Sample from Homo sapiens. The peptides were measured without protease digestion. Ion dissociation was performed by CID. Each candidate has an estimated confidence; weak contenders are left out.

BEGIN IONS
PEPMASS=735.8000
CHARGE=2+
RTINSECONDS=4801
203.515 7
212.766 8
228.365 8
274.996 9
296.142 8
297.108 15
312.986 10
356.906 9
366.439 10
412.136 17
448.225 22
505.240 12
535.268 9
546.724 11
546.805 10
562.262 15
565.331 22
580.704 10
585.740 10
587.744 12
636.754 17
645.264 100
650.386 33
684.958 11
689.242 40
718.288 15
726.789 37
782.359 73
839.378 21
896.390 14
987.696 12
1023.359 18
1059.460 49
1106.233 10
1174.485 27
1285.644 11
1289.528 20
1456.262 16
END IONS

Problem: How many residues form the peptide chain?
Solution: 14 residues in total.

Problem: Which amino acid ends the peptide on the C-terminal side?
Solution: Tyrosine [Y].

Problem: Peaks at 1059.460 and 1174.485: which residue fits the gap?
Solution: Here the gap is 115.025, a match for aspartate (D) with its residue mass of 115.027.

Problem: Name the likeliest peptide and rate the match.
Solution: RGAYGGGYGGYDDY, probability 99%

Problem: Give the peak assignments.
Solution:
297.108	y2
412.136	y3
448.225	b4
562.262	b6
587.744	b12^2+
636.754	b13-NH3^2+
645.264	b13^2+
689.242	y6
726.789	precursor-H2O^2+
782.359	b8
839.378	b9
896.390	b10
1023.359	y10
1059.460	b11
1174.485	b12
1289.528	b13

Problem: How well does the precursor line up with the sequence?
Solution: Calc. m/z 735.7997, error +0.5 ppm.

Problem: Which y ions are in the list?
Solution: y2, y3, y6 and y10.